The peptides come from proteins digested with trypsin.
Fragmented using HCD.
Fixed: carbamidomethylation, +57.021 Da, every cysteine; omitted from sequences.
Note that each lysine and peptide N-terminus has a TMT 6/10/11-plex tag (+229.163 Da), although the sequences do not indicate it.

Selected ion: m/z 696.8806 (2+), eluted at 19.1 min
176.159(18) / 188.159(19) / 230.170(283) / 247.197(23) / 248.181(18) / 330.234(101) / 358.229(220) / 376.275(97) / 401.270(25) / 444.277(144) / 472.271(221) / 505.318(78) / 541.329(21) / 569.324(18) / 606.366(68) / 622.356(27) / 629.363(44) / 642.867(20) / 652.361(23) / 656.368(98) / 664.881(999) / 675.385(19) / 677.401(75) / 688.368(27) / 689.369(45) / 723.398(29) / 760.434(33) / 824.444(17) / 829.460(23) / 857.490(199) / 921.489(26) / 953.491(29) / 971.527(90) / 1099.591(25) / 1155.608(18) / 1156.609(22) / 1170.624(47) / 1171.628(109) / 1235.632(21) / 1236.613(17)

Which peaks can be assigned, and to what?
376.275 [y_1 +K]; 505.318 [y_2 +E]; 606.366 [y_3 +T]; 677.401 [y_4 +A]; 824.444 [y_5 +M[+15.9949]]; 921.489 [y_6 +P]; 358.229 [b_1 +Q]; 472.271 [b_2 +N]; 569.324 [b_3 +P]; 760.434 [y_5-CH4SO]; 857.490 [y_6-CH4SO]; 652.361 [b_4-CH4SO]; 723.398 [b_5-CH4SO]; 953.491 [b_7-CH4SO]; 330.234 [a_1]; 444.277 [a_2]; 541.329 [a_3]; 664.881 [prec-CH4SO(2+)]; 688.368 [prec-NH3(2+)]; 230.170 [intact tag]

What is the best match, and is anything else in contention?
QNPM[+15.9949]ATEK - high, 99%

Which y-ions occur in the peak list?
y1, y2, y3, y4, y5 and y6.

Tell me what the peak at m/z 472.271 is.
m/z 472.271: b_2, the first 2 residues (QN), charge 1+.

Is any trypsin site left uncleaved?
No missed sites.

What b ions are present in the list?
b1, b2 and b3.